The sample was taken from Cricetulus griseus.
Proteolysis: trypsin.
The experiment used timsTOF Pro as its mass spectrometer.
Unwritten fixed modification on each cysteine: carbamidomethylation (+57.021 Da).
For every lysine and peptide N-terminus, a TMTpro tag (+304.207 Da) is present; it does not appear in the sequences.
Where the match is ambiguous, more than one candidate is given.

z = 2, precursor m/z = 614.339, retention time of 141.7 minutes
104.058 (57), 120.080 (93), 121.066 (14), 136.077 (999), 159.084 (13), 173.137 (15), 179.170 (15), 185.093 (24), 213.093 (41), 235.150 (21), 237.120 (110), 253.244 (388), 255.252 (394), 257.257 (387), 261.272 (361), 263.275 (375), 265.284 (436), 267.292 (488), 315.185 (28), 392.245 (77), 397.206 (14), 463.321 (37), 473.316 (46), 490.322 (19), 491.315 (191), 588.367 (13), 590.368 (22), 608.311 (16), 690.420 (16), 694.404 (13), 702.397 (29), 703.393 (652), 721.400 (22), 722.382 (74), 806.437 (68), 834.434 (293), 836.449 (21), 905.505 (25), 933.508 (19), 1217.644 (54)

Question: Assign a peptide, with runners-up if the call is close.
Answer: SVPDMVYL - high, 90%

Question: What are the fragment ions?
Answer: 136.077 (imm Y) | 392.245 (b1) | 463.321 (a2) | 491.315 (b2) | 588.367 (b3) | 703.393 (b4) | 806.437 (a5) | 834.434 (b5) | 905.505 (a6) | 933.508 (b6)

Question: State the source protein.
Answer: Endoplasmic reticulum resident protein 44 (Erp44, A0A8C2MU28), residues 217 to 224 (other genes whose proteins hold it: 1).

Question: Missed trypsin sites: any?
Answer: No.